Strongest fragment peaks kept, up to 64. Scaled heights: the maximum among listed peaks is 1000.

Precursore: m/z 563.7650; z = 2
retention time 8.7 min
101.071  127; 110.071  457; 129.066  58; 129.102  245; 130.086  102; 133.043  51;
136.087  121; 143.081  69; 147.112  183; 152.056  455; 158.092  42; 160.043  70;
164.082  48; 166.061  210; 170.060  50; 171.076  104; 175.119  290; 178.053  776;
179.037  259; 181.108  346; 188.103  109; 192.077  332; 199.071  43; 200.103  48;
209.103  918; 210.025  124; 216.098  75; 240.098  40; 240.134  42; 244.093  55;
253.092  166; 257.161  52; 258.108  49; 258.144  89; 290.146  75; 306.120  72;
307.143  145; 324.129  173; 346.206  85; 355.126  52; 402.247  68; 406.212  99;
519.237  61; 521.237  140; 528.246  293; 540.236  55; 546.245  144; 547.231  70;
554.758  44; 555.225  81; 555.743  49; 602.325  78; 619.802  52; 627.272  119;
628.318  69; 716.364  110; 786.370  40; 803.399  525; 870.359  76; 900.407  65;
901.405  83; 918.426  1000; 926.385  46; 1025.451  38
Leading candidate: AHDSNAENLR
Confidence in the match: 0.99
Mods: none; Monoisotopic mass: 1125.5163 Da; Precursor error: -0.8 ppm; Bonds covered: 7 of 9; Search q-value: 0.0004
Fragment ions: Imm-H at 110.071, y1-NH3 at 158.092, y1 at 175.119, a2 at 181.108, b2 at 209.103, internal-EN-CO at 216.098, internal-EN at 244.093, internal-HD at 253.092, b3-H2O at 306.120, b3 at 324.129, y3 at 402.247, y9-H2O++ at 519.237, y9++ at 528.246, p-H2O++ at 554.758, y5 at 602.325, y6 at 716.364, y7-NH3 at 786.370, y7 at 803.399, y8-NH3 at 901.405, y8 at 918.426

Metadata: The protease used was trypsin. For these measurements the instrument was Q Exactive.